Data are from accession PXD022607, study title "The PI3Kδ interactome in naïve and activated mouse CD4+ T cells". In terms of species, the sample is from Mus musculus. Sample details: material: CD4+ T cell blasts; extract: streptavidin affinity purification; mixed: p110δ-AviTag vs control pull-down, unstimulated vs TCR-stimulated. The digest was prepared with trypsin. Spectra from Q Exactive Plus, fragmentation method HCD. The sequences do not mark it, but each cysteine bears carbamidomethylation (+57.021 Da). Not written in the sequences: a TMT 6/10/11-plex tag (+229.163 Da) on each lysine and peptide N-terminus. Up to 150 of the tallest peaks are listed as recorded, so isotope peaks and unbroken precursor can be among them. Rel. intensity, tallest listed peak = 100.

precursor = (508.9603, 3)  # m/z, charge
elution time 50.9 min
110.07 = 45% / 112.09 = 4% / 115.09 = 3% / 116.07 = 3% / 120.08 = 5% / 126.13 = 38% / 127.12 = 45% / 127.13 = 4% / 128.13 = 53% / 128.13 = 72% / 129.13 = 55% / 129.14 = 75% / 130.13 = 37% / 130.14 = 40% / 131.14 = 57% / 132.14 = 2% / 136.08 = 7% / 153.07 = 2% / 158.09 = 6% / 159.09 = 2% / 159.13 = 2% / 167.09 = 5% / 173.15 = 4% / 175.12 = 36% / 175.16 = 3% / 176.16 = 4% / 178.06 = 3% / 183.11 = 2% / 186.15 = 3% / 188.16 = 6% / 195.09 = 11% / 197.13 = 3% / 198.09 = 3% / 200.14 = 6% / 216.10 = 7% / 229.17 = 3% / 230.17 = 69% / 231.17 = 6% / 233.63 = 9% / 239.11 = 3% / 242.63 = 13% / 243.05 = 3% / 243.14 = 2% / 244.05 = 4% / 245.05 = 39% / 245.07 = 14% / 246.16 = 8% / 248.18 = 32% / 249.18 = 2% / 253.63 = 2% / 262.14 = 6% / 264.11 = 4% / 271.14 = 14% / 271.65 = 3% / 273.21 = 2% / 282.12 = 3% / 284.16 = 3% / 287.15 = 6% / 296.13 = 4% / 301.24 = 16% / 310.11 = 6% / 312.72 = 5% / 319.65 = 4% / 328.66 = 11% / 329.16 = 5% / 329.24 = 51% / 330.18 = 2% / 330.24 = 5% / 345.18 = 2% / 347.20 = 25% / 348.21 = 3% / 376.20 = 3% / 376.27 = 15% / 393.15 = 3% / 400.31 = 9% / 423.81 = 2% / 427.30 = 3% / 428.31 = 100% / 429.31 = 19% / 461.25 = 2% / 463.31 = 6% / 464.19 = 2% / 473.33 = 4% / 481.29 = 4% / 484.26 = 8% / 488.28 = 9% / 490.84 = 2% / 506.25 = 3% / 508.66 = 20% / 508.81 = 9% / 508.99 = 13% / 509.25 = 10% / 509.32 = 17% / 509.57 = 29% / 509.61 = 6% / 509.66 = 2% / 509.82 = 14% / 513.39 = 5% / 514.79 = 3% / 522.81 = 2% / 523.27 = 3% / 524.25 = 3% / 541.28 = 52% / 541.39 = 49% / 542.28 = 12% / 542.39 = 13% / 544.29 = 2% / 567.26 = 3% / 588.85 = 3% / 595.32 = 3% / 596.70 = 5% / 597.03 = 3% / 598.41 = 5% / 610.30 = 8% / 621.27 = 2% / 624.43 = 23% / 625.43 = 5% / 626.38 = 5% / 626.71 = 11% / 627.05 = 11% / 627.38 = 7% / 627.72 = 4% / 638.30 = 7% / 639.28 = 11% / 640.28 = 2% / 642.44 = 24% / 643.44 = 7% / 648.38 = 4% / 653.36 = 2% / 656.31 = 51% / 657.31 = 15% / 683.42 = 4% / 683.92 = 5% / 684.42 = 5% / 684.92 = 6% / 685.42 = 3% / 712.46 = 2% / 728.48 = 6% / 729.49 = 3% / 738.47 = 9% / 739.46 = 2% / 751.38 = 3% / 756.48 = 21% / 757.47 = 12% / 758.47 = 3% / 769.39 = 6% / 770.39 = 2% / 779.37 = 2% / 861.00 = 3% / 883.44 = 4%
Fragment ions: 175.12 (y1 +R); 246.16 (y2 +A); 347.20 (y3 +T); 484.26 (y4 +H); 242.63 (y4^2+); 541.28 (y5 +G); 271.14 (y5^2+); 656.31 (y6 +N[Deamidated]); 328.66 (y6^2+); 769.39 (y7 +L); 883.44 (y8 +N); 329.24 (b1 +V); 428.31 (b2 +V); 541.39 (b3 +I); 642.44 (b4 +T); 756.48 (b5 +N); 158.09 (y1-NH3); 330.18 (y3-NH3); 233.63 (y4-H2O^2+); 523.27 (y5-H2O); 524.25 (y5-NH3); 262.14 (y5-H2O^2+); 638.30 (y6-H2O); 639.28 (y6-NH3); 319.65 (y6-H2O^2+); 751.38 (y7-H2O); 376.20 (y7-H2O^2+); 624.43 (b4-H2O); 738.47 (b5-H2O); 301.24 (a1); 400.31 (a2); 513.39 (a3); 728.48 (a5); 167.09 (int. GH-CO); 195.09 (int. GH); 198.09 (int. TN-H2O); 216.10 (int. TN); 239.11 (int. HT); 296.13 (int. GHT); 310.11 (int. N[Deamidated]GH); 110.07 (imm H); 112.09 (imm R-NH3); 230.17 (intact tag); 126.13 (reporter); 127.12 (reporter); 127.13 (reporter); 128.13 (reporter); 128.13 (reporter); 129.13 (reporter); 129.14 (reporter); 130.13 (reporter); 130.14 (reporter); 131.14 (reporter); 132.14 (reporter 13C); 231.17 (intact tag 13C); 243.14 (y4^2+ 13C); 271.65 (y5^2+ 13C); 329.16 (y6^2+ 13C); 330.24 (b1 13C); 348.21 (y3 13C); 429.31 (b2 13C); 542.28 (y5 13C); 542.39 (b3 13C); 625.43 (b4-H2O 13C); 640.28 (y6-NH3 13C); 643.44 (b4 13C); 657.31 (y6 13C); 729.49 (a5 13C); 770.39 (y7 13C)
Proposed sequence: VVITNLN[Deamidated]GHTAR
ID confidence: 99%
Modifications: deamidation on N7; Elemental formula: C63[13C]4H114N19[15N]O20; Monoisotopic mass: 1523.8623 Da; Error: -2.1 ppm; Explained intensity: 73%; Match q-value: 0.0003; Neutral mass: 1523.859 Da